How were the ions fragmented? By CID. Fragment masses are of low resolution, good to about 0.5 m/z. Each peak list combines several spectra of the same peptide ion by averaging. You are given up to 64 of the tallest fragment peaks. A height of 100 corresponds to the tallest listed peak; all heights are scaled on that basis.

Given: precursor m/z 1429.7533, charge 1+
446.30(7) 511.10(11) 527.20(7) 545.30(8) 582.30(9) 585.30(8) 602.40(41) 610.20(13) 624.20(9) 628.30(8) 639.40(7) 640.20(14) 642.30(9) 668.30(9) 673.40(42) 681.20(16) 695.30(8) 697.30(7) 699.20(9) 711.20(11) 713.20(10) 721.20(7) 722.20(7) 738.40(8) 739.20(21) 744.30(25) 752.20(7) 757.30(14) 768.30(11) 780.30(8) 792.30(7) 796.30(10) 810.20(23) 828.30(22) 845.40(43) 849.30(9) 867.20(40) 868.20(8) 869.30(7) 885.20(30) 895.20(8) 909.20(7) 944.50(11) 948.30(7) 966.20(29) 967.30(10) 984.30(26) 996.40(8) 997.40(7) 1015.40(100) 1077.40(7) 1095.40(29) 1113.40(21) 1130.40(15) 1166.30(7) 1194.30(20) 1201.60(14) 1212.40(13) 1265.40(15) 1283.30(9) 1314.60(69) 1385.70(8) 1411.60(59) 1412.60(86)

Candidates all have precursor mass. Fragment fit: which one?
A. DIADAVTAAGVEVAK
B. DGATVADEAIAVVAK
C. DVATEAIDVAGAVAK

A (DIADAVTAAGVEVAK).

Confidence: 0.99
Ion assignments: 545.30 is y5, 602.40 is y6, 668.30 is b7-H2O, 673.40 is y7, 739.20 is b8-H2O, 744.30 is y8, 757.30 is b8, 810.20 is b9-H2O, 828.30 is b9, 845.40 is y9, 867.20 is b10-H2O, 868.20 is b10-H2O iso1, 885.20 is b10, 944.50 is y10, 984.30 is b11, 1015.40 is y11, 1095.40 is b12-H2O, 1113.40 is b12, 1130.40 is y12, 1201.60 is y13, 1212.40 is b13, 1265.40 is b14-H2O, 1314.60 is y14, 1411.60 is p-H2O, 1412.60 is p-NH3